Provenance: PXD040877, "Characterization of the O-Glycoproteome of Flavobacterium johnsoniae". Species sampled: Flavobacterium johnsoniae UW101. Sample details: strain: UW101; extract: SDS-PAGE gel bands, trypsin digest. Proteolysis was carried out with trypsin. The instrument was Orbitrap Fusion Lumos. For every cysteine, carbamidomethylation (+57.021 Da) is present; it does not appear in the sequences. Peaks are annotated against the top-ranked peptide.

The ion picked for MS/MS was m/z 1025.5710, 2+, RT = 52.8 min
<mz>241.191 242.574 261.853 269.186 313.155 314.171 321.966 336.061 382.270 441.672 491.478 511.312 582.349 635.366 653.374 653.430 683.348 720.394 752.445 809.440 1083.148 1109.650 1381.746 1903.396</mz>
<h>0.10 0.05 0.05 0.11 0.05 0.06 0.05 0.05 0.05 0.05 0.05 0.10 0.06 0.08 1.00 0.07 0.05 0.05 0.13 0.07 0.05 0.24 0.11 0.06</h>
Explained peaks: 653.374 [y6], 752.445 [y7 +V], 1109.650 [y10 +PFL], 1381.746 [y13 +SAN], 269.186 [b2 +(ac)-LI], 382.270 [b3 +L], 511.312 [b4 +E], 582.349 [b5 +A], 809.440 [b8-H2O], 241.191 [a2], 314.171 [int(LEA)]
Likeliest peptide: (ac)-LILEASSANPFLVPPGNIR [0.40]; anything else [0.60]
Measured neutral mass: 2049.127 Da